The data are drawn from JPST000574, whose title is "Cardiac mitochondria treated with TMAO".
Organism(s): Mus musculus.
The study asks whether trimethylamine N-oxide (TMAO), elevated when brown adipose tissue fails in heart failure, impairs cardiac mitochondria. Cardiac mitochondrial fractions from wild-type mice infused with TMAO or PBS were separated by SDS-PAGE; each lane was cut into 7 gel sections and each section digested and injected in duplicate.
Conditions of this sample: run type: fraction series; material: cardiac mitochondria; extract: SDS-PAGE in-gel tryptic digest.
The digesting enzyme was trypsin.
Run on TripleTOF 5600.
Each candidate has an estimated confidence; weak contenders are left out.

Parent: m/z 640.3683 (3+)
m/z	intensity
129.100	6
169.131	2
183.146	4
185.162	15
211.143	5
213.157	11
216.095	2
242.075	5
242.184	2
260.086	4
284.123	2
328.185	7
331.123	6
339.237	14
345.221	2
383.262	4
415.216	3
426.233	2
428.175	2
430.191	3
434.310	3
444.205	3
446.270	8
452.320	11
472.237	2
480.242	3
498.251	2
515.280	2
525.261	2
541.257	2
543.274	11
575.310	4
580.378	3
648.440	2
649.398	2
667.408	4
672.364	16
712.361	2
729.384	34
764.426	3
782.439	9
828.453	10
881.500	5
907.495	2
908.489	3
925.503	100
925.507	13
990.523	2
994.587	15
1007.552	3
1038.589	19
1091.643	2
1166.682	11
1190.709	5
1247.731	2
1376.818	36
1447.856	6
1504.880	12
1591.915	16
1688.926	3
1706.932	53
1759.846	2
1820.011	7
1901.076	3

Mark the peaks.
y3 345.221; y4 446.270; y5 575.310; y6 672.364; y7 729.384; y8 828.453; y9 925.507; y10 1038.589; y11 1166.682; y13 1376.818; y14 1447.856; y15 1504.880; y16 1591.915; y17 1706.932; y18 1820.011; b2 213.157; b3 328.185; b4 415.216; b5 472.237; b6 543.274; b9 881.500; b10 994.587; b11 1091.643; b12 1190.709; b13 1247.731; y7-NH3 712.361; y9-H2O 907.495; y17-H2O 1688.926; b6-H2O 525.261; a2 185.162; a6 515.280; internal PI-CO 183.146; internal PI 211.143; internal SGA 216.095; internal DSG-H2O 242.075; internal IK 242.184; internal DSG 260.086; internal GPE 284.123; internal DSGA 331.123; internal PIK 339.237; internal PIKI 452.320; internal PVGPE 480.242; internal PETLG 498.251; internal PIKIPV 648.440

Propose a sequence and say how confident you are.
VLDSGAPIKIPVGPETLGR
Estimated confidence: very strong

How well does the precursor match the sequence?
Against the calculated m/z of 640.3702, the error is -3.0 ppm.

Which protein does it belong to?
ATP synthase F(1) complex catalytic subunit beta, mitochondrial (Atp5f1b, P56480), residues 125 to 143.

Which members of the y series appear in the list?
y3, y4, y5, y6, y7, y8, y9, y10, y11, y13, y14, y15, y16, y17 and y18.